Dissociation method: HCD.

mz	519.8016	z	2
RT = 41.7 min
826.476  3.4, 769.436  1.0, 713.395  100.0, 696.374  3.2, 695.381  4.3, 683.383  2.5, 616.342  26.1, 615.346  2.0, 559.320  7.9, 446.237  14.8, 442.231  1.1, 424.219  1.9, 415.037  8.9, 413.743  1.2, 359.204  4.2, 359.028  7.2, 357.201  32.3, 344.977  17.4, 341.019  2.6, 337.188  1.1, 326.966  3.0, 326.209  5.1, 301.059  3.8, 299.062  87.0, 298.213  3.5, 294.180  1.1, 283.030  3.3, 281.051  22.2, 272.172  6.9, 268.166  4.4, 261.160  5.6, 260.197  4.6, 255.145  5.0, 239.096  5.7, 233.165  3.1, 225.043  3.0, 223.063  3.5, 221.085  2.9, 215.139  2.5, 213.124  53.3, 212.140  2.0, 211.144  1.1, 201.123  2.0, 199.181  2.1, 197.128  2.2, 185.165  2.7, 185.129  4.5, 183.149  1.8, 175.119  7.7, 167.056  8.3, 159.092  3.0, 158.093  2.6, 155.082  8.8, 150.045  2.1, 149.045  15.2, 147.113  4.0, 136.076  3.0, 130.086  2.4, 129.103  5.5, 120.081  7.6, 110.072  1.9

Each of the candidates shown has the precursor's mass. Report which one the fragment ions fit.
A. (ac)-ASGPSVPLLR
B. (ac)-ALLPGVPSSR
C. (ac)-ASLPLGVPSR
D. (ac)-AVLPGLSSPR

Answer: D
The b and y ion matches total 1 for A, 2 for B, 2 for C and 12 for D.

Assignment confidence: 0.99
What each peak is: 155.082 (internal PG), 158.093 (y(1)-17), 175.119 (y(1)), 183.149 (internal LP-28), 185.129 (a(2)), 201.123 (internal LS), 211.144 (internal LP), 213.124 (b(2)), 255.145 (y(2)-17), 268.166 (internal LPG), 272.172 (y(2)), 298.213 (a(3)), 326.209 (b(3)), 357.201 (y(7)(2+)), 359.204 (y(3)), 413.743 (y(8)(2+)), 442.231 (internal PGLSS), 446.237 (y(4)), 559.320 (y(5)), 616.342 (y(6)), 695.381 (y(7)-18), 696.374 (y(7)-17), 713.395 (y(7)), 826.476 (y(8))